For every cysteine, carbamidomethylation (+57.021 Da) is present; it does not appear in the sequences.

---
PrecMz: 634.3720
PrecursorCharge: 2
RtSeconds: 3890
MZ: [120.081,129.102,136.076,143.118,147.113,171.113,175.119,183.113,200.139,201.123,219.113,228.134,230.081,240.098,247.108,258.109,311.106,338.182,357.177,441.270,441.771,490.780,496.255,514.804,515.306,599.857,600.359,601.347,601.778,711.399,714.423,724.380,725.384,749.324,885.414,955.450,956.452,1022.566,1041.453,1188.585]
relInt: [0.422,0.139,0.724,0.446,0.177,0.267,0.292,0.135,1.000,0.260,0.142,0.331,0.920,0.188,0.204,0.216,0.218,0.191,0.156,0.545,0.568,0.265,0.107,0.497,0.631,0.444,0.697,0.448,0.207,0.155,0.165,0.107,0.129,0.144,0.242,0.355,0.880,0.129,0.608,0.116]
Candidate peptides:
  DIDVVRPNIVK, 60%
Matched peaks: 129.102 -> y1-H2O | 147.113 -> y1 | 201.123 -> a2 | 1022.566 -> b9

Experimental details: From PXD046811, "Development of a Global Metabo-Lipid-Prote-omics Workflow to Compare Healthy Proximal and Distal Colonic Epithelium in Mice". Material from Mus musculus was analysed. Sample conditions: genotype: wild type; health: healthy. The digesting enzyme was trypsin. Instrument used: Q Exactive HF-X. Fragmentation used: HCD.